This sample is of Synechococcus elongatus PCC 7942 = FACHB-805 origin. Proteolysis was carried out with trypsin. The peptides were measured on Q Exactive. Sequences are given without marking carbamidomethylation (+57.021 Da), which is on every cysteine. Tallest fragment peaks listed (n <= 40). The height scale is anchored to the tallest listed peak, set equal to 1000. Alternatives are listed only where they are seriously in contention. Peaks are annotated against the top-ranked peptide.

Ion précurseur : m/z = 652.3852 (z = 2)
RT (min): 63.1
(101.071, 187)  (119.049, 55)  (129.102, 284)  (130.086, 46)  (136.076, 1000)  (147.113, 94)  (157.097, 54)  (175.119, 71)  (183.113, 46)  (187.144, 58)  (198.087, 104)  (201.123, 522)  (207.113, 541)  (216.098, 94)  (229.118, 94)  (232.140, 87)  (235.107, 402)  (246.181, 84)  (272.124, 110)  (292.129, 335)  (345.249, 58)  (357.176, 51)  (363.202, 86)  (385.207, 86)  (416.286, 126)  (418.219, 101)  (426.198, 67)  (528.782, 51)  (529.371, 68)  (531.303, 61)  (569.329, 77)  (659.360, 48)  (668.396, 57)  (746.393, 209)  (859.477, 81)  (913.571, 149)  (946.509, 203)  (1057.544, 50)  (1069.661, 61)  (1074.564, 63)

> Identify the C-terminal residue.
K = lysine.

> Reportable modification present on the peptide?
No, nothing to report.

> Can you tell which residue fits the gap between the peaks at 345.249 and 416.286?
The distance between the peaks is 71.037, which fits the residue mass of alanine (A), 71.037.

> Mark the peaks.
147.113 is y1 +K; 246.181 is y2 +V; 345.249 is y3 +V; 416.286 is y4 +A; 529.371 is y5 +I; 913.571 is y9; 1069.661 is y11 +GV; 235.107 is b2 +YA; 292.129 is b3 +G; 129.102 is y1-H2O; 130.086 is y1-NH3; 207.113 is a2; 157.097 is internal GV; 272.124 is internal VGD; 385.207 is internal GDVI; 136.076 is Y immonium

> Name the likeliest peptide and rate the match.
YAGVGDVIIAVVK (99%)
Another precursor seems to contribute: DIQSLSQIWGR (2+, m/z 651.84): 175.119 is y1; 229.118 is b2; 232.140 is y2; 357.176 is b3; 418.219 is y3; 531.303 is y4; 659.360 is y5; 746.393 is y6; 859.477 is y7; 946.509 is y8; 1074.564 is y9